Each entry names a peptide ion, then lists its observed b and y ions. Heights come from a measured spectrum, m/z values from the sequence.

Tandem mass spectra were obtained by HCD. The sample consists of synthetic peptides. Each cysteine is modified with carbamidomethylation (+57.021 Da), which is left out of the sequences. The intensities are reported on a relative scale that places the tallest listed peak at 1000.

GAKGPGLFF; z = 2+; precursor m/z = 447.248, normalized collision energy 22
<pre>
[129.066,70] [b2]
[166.086,1000] [y1]
[257.161,20] [b3]
[291.174,30] [b7(2+)]
[313.155,560] [y2]
[364.708,150] [b8(2+)]
[418.737,20] [y8(2+)]
[468.257,40] [b6]
[580.313,30] [y5]
[581.341,950] [b7]
[637.334,50] [y6]
[728.409,740] [b8]
[765.429,200] [y7]
</pre>

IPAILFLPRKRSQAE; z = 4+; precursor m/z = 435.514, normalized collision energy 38
<pre>
[148.060,250] [y1]
[211.144,90] [b2]
[219.098,50] [y2]
[282.181,530] [b3]
[395.265,230] [b4]
[486.273,540] [y8(2+)]
[508.349,20] [b5]
[542.815,280] [y9(2+)]
[590.289,30] [y5]
[616.349,620] [y10(2+)]
[672.891,1000] [y11(2+)]
[718.384,70] [y6]
[729.433,650] [y12(2+)]
[764.952,940] [y13(2+)]
[971.538,30] [y8]
</pre>

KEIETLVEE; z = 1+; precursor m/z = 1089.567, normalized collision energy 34
<pre>
[148.060,20] [y1]
[258.145,430] [b2]
[277.103,80] [y2]
[371.229,710] [b3]
[376.171,90] [y3]
[500.271,570] [b4]
[590.303,20] [y5]
[601.319,600] [b5]
[714.403,1000] [b6]
[813.472,770] [b7]
[942.514,260] [b8]
</pre>

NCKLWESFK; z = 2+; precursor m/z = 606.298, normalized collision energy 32
<pre>
[147.113,410] [y1]
[275.081,560] [b2]
[294.181,260] [y2]
[381.213,520] [y3]
[403.176,130] [b3]
[469.261,210] [y7(2+)]
[510.256,340] [y4]
[516.260,300] [b4]
[549.276,650] [y8(2+)]
[696.335,880] [y5]
[702.339,60] [b5]
[809.419,1000] [y6]
[831.382,60] [b6]
[918.414,60] [b7]
[937.514,680] [y7]
[1065.482,30] [b8]
[1097.545,80] [y8]
</pre>

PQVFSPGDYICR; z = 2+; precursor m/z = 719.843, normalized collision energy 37
<pre>
[175.119,130] [y1]
[226.119,1000] [b2]
[325.187,270] [b3]
[335.150,50] [y2]
[440.703,40] [y7(2+)]
[448.234,30] [y3]
[472.255,10] [b4]
[611.297,450] [y4]
[726.324,20] [y5]
[783.345,70] [y6]
[880.398,490] [y7]
[967.430,310] [y8]
[1114.499,420] [y9]
[1213.567,330] [y10]
[1341.626,40] [y11]
</pre>

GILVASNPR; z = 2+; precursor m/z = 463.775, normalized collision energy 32
<pre>
[171.113,250] [b2]
[175.119,20] [y1]
[272.172,70] [y2]
[284.197,260] [b3]
[383.265,10] [b4]
[386.215,30] [y3]
[473.247,220] [y4]
[544.284,1000] [y5]
[643.352,650] [y6]
[756.436,320] [y7]
</pre>

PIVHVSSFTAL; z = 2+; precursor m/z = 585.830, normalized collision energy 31
<pre>
[132.102,850] [y1]
[203.139,1000] [y2]
[211.144,225] [b2]
[304.187,125] [y3]
[310.213,75] [b3]
[317.190,75] [b6(2+)]
[360.706,300] [b7(2+)]
[434.240,125] [b8(2+)]
[447.271,500] [b4]
[484.764,300] [b9(2+)]
[520.282,150] [b10(2+)]
[546.340,600] [b5]
[633.372,300] [b6]
[720.404,300] [b7]
[867.472,500] [b8]
[968.520,525] [b9]
[1039.557,200] [b10]
</pre>